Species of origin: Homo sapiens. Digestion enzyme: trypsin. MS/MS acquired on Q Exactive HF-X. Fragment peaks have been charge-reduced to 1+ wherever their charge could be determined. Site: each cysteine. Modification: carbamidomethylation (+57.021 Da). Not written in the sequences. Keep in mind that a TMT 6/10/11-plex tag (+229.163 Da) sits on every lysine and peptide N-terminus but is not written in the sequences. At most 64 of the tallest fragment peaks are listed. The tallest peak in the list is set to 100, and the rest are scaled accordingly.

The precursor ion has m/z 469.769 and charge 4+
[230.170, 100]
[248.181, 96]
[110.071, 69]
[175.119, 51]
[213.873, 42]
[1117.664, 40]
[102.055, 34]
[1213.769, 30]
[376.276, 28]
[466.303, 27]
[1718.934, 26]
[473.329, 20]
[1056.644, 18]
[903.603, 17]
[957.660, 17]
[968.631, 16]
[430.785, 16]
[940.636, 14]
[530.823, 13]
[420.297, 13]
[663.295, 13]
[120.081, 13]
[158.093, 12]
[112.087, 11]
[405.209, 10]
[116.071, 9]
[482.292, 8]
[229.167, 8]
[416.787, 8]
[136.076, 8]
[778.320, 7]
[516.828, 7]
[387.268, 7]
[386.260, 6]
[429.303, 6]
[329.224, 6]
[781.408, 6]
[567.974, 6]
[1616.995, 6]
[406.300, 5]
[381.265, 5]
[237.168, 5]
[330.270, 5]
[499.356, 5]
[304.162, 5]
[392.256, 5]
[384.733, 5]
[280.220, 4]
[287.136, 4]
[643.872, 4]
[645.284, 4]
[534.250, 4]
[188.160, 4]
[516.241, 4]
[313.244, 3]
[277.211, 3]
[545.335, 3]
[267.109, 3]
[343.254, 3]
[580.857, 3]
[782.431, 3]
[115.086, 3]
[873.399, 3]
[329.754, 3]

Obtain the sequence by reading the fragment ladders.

Precursor at m/z 469.769 and 4+, hence neutral mass 1875.047 Da.

y fragments, read from the C-terminus, starting with one water and one proton (19.018):
y1 175.119: +156.101 = R
y2 304.162: +129.043 = E
y3 405.209: +101.047 = T
y4 534.250: +129.041 = E
y5 663.295: +129.045 = E
y6 778.320: +115.025 = D
From the last y ion to the intact peptide (MH+): 1097.73 = residues not identified by this step

Here is the b series, read from the N-terminus and starting from a proton (1.007):
b1 343.254: +342.247 = L/I with the terminal +229.16
b2 499.356: +156.102 = R
b ion 1213.769: +714.413 = residues not identified by this step

b 499.356 plus y 778.320 differs from the neutral mass plus two protons by 599.39 = residues not identified by this step

Result: LR[599.39]DEETER, incomplete where a mass is shown. Each L may be isoleucine.

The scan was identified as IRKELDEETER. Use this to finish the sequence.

K(tmt)EL weighs 599.385, for the gap of 599.39.
Whole peptide: calculated 1875.047 Da, measured 1875.047.

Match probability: 0.99
Annotation:
175.119 y1 +R
304.162 y2 +E
405.209 y3 +T
534.250 y4 +E
663.295 y5 +E
778.320 y6 +D
343.254 b1 +I
499.356 b2 +R
329.224 b4+++ +KE
1213.769 b6 +LD
158.093 y1-NH3
287.136 y2-NH3
516.241 y4-H2O
645.284 y5-H2O
873.399 y7-H2O
420.297 b3-NH3++
968.631 b4-NH3
102.055 immonium E
112.087 immonium R-NH3
230.170 whole tag